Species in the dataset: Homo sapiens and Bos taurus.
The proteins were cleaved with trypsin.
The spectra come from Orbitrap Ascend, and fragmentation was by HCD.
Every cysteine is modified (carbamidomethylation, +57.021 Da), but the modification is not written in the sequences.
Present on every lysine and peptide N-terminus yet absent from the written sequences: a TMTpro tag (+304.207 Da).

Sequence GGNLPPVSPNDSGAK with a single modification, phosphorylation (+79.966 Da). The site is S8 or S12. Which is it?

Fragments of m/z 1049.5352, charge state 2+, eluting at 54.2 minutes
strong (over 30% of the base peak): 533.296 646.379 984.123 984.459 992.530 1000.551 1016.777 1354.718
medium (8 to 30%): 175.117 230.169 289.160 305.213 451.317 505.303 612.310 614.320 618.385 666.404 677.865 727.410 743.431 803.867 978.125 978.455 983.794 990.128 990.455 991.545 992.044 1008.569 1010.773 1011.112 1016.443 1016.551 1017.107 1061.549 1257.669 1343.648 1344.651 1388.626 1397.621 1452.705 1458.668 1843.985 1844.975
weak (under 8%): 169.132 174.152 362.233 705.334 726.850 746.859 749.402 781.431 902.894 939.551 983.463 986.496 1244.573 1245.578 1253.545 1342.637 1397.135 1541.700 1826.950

y4 at 666.404, y5 at 781.431 and y7 at 992.530 will fit S8 but will not fit S12. Result: site S8, GGNLPPVS[+79.9663]PNDSGAK.

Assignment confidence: 0.99
Fragment annotation:
m/z 451.317: y1
m/z 666.404: y4
m/z 781.431: y5
m/z 992.530: y7
m/z 1452.705: y11
m/z 726.850: y11^2
m/z 362.233: b1
m/z 533.296: b3
m/z 646.379: b4
m/z 743.431: b5
m/z 939.551: b7
m/z 1061.549: y8-98
m/z 1257.669: y10-98
m/z 1354.718: y11-98
m/z 677.865: y11-98^2
m/z 1008.569: b8-98
m/z 505.303: a3
m/z 618.385: a4
m/z 1000.551: parent-98^2
m/z 305.213: tag ion